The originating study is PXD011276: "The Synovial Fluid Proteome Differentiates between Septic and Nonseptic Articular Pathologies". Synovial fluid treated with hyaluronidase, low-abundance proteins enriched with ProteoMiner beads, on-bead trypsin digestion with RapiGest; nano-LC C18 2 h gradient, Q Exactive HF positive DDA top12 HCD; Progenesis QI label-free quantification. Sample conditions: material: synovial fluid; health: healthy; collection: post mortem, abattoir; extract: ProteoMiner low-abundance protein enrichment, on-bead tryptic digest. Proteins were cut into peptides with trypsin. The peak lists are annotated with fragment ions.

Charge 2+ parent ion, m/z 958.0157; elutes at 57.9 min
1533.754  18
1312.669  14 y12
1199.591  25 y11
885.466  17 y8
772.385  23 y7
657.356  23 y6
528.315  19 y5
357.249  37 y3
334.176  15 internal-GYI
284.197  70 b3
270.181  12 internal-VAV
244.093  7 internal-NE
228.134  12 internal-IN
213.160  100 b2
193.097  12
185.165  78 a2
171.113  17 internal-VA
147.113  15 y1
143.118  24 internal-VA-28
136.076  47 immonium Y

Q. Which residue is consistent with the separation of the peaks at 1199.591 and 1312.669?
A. Gap 113.078: leucine or isoleucine (L/I), residue mass 113.084.

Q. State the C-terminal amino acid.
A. K, that is, lysine.

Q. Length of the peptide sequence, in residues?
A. Length: 18 residues.

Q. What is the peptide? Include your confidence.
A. LVAVGYINEAIDEGNPLK (confidence 0.99)

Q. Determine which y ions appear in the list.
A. y1, y3, y5, y6, y7, y8, y11 and y12.

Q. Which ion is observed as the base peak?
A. m/z 213.160 is assigned as b2, that is, the first 2 residues (LV), charge 1+.

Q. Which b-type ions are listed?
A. b2 and b3.

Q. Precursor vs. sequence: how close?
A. Expected m/z 958.0122; deviation +3.7 ppm.